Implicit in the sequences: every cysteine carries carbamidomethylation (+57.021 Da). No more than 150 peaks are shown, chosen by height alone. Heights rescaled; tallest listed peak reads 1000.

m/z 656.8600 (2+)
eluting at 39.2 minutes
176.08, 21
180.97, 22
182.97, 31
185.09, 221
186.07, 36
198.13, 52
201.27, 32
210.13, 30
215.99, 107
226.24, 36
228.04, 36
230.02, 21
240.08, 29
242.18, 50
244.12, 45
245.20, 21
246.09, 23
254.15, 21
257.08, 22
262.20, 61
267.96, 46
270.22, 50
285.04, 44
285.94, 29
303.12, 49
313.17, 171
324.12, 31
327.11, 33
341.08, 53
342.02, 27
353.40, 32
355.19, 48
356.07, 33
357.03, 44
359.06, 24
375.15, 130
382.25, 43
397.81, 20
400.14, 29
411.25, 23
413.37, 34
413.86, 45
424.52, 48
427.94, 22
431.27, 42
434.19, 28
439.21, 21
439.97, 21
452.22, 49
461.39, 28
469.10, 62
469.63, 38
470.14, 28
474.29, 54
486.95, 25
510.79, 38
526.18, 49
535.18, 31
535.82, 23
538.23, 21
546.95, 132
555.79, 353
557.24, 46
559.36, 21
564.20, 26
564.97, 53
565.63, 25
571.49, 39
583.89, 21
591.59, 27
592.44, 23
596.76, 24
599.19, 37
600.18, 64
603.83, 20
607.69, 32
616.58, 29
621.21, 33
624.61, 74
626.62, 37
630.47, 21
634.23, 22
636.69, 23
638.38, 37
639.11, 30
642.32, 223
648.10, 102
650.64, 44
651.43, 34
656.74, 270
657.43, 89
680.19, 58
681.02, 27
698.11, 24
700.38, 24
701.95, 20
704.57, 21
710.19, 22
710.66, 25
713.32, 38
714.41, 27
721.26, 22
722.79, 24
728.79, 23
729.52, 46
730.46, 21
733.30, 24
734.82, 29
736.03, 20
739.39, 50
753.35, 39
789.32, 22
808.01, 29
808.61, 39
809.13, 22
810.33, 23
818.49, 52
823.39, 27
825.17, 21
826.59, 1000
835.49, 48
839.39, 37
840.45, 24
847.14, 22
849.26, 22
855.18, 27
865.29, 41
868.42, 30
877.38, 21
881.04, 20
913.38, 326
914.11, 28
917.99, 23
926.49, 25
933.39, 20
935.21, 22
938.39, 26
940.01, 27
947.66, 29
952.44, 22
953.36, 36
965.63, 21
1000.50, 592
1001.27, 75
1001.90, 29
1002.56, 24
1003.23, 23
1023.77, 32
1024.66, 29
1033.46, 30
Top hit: ALQSSPSPAVLDK
Reliability: 99%
Formula: C57H97N15O20; Theoretical neutral mass: 1311.7034 Da; Precursor error: +1.5 ppm; Order not fixed by the main ion series: A1-L2, P6-S7, P8-A9, D12-K13
What each peak is: 185.09 is b2 | 262.20 is y2 | 313.17 is b3 | 375.15 is y3 | 474.29 is y4 | 555.79 is y11-H2O++ | 642.32 is y6 | 648.10 is prec-H2O++ | 826.59 is y8 | 839.39 is b9 | 840.45 is b9 isotope | 913.38 is y9 | 1000.50 is y10

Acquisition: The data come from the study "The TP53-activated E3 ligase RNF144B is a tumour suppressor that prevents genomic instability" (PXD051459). This sample is of Mus musculus origin. The sample: material: oncogene-expressing (E1A, HRas G12V) mouse embryonic fibroblasts; genotype: control shRNA (Renilla); medium: DMEM with 10% FBS. The protease here was trypsin. Instrument: Orbitrap Eclipse (fragmentation by HCD). The fragment scans are low resolution (about ±0.5 m/z).